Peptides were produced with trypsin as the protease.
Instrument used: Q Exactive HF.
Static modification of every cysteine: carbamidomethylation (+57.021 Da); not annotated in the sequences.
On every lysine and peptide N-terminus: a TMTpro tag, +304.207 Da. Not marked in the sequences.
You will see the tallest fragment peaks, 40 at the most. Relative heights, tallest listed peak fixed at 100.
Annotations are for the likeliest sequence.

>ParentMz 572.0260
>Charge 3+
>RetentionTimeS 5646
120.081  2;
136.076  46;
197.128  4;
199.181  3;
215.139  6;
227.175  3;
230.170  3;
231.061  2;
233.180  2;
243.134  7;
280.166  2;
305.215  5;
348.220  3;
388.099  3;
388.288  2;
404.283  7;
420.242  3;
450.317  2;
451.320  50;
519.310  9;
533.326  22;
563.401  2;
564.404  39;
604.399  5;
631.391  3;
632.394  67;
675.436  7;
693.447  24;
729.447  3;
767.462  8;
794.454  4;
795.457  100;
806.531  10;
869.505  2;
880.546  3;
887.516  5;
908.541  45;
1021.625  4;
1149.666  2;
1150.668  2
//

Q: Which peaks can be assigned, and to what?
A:
y1 +K	451.32
y2 +L	564.40
y3 +E	693.45
y4 +L	806.53
b1 +V	404.28
b2 +E	533.33
b3 +V	632.39
b4 +Y	795.46
b5 +L	908.54
b6 +L	1021.63
b7 +E	1150.67
y3-H2O	675.44
a3	604.40
a4	767.46
a5	880.55
internal-LL-CO	199.18
internal-LE-CO	215.14
internal-LL	227.18
internal-LE	243.13
Y immonium	136.08
intact tag	305.22

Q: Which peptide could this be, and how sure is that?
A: VEVYLLELK
Match probability: 99%

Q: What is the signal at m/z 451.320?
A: Ion y1 is the peak at m/z 451.320: the last residue (K), charge 1+.

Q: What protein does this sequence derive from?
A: Ubiquitin carboxyl-terminal hydrolase 4 (Usp4, B2GUZ1), residues 133 to 141; it is shared, with other genes numbering 1.

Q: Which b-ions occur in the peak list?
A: b1, b2, b3, b4, b5, b6 and b7.